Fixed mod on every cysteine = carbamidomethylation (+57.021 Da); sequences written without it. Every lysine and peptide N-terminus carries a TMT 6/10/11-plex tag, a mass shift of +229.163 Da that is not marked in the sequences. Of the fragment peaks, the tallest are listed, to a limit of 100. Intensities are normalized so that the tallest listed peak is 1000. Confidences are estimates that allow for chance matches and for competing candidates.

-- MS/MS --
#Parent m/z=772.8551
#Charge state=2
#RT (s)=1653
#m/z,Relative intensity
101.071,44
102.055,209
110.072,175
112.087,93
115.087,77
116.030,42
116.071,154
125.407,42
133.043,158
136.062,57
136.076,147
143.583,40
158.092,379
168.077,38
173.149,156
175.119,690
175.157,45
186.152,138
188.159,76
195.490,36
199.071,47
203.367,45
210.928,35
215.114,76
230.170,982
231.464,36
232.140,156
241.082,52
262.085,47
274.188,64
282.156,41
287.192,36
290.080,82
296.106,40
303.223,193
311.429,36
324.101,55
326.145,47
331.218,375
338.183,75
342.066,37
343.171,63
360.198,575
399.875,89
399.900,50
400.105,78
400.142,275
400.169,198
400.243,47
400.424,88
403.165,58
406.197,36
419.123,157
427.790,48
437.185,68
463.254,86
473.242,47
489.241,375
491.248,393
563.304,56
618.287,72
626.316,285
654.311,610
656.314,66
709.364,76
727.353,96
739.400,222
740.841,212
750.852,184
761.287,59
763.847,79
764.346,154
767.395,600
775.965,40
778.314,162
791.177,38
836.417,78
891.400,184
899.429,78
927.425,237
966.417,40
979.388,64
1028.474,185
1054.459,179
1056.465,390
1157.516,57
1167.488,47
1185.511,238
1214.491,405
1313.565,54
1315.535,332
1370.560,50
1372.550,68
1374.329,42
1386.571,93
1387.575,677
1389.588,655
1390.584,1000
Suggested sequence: TCYICEEQGR
ID confidence: confident
Modifications: only the fixed ones
Theoretical neutral mass: 1543.6962 Da
Error: -0.4 ppm
Intensity explained: 60%
Bonds covered: 9 of 9
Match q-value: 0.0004
From protein: MLLT6, PHD finger containing (Mllt6, A0A0G2K809)
Position in protein: 119-128
Order not shown by the fragments: none
Annotation: 175.119 is y1 | 232.140 is y2 | 360.198 is y3 | 489.241 is y4 | 618.287 is y5 | 778.314 is y6 | 891.400 is y7 | 1054.459 is y8 | 1214.491 is y9 | 331.218 is b1 | 491.248 is b2 | 654.311 is b3 | 767.395 is b4 | 927.425 is b5 | 1056.465 is b6 | 1185.511 is b7 | 1313.565 is b8 | 158.092 is y1-NH3 | 215.114 is y2-NH3 | 343.171 is y3-NH3 | 761.287 is y6-NH3 | 473.242 is b2-H2O | 303.223 is a1 | 463.254 is a2 | 626.316 is a3 | 739.400 is a4 | 899.429 is a5 | 1028.474 is a6 | 1157.516 is a7 | 763.847 is prec-H2O²⁺ | 764.346 is prec-NH3²⁺ | 262.085 is internal CE-CO | 290.080 is internal CE | 296.106 is internal CY-CO | 324.101 is internal CY | 403.165 is internal ICE | 419.123 is internal CEE | 437.185 is internal CYI | 101.071 is imm Q | 102.055 is imm E | 112.087 is imm R-NH3 | 133.043 is imm C(cam) | 136.076 is imm Y | 230.170 is intact tag

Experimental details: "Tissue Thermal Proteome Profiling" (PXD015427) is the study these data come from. Sample: Rattus norvegicus. enzyme=trypsin. Tandem mass spectra were obtained on Q Exactive by means of HCD fragmentation.